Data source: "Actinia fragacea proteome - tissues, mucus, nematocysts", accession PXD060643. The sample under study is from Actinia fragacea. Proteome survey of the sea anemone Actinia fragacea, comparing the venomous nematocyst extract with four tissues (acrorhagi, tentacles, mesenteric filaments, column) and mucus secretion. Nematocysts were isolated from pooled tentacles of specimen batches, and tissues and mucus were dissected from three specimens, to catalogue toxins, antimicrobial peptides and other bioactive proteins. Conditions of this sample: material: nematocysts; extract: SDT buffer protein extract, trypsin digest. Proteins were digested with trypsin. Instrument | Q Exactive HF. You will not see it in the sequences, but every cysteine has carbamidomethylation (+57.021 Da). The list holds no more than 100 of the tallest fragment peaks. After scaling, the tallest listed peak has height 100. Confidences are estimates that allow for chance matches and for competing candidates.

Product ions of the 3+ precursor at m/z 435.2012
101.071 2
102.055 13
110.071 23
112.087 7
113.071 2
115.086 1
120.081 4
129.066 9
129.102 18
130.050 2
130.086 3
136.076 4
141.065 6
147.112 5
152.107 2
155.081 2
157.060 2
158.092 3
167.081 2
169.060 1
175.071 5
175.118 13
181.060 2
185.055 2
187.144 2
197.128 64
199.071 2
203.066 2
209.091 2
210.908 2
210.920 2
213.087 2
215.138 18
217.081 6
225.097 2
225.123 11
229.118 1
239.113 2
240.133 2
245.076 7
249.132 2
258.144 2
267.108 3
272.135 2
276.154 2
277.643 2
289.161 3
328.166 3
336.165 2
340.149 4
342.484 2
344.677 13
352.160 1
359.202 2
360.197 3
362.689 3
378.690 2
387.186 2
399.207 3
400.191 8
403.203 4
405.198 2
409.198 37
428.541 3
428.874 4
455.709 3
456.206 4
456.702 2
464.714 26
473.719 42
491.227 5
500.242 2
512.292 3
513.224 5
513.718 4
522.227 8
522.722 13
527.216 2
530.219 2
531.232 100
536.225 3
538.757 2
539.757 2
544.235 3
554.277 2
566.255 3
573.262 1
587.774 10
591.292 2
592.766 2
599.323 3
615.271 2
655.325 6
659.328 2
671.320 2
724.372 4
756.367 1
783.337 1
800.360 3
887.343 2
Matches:
* ELDEERENNR (99%)
PTMs: none
Formula: C50H82N18O23
Calculated mass: 1302.5800 Da
Cleavages seen: 8 of 9
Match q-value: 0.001
Source protein: Myosin-9-like (LOC116295300, A0A6P8I228)
Position in protein: 137-146
Precursor neutral mass: 1302.582 Da
Residues the ladder does not order: R6-E7
Assigned peaks:
ion	m/z
a1	102.055
immonium R-NH3	112.087
y1-NH3	158.092
y1	175.118
a2	215.138
internal-DE-CO	217.081
b2-H2O	225.123
internal-LD	229.118
internal-DE	245.076
y2-NH3	272.135
y2	289.161
y5-NH3²⁺	336.165
b3-H2O	340.149
y5²⁺	344.677
y6-H2O²⁺	400.191
y3	403.203
y6²⁺	409.198
y7-H2O²⁺	464.714
y7²⁺	473.719
y8-H2O²⁺	522.227
y8-NH3²⁺	522.722
internal-DEER	530.219
y8²⁺	531.232
internal-EERE	544.235
y9²⁺	587.774
y5-NH3	671.320
y6-NH3	800.360